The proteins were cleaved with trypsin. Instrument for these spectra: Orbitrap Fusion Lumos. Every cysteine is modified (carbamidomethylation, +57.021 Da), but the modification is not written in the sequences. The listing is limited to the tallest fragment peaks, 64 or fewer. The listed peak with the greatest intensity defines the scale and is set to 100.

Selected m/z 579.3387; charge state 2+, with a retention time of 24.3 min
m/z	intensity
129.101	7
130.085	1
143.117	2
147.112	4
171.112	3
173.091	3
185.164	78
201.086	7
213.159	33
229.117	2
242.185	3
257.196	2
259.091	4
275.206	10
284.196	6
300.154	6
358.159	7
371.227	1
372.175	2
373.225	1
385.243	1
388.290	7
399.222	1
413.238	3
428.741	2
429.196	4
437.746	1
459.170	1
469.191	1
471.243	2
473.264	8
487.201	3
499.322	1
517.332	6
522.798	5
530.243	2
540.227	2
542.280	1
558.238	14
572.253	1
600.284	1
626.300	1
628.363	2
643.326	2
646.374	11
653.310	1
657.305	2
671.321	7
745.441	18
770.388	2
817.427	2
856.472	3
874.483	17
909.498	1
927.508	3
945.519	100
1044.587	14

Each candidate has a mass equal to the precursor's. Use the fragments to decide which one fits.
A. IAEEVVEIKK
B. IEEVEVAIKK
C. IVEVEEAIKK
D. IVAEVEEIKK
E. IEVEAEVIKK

Answer D: IVAEVEEIKK.

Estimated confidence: 0.99
Peak annotations:
147.112  y(1)
275.206  y(2)
388.290  y(3)
517.332  y(4)
646.374  y(5)
745.441  y(6)
373.225  y(6)^2
874.483  y(7)
437.746  y(7)^2
945.519  y(8)
473.264  y(8)^2
1044.587  y(9)
522.798  y(9)^2
213.159  b(2)
284.196  b(3)
413.238  b(4)
770.388  b(7)
129.101  y(1)-18
130.085  y(1)-17
257.196  y(2)-18
499.322  y(4)-18
628.363  y(5)-18
856.472  y(7)-18
428.741  y(7)-18^2
927.508  y(8)-18
185.164  a(2)
385.243  a(4)
143.117  internal VA-28
171.112  internal VA
173.091  internal AE-28
201.086  internal AE
229.117  internal EV
242.185  internal IK
259.091  internal EE
300.154  internal VAE
358.159  internal EVE
371.227  internal EIK
372.175  internal EEI
399.222  internal VAEV
429.196  internal AEVE
471.243  internal VEEI
487.201  internal EVEE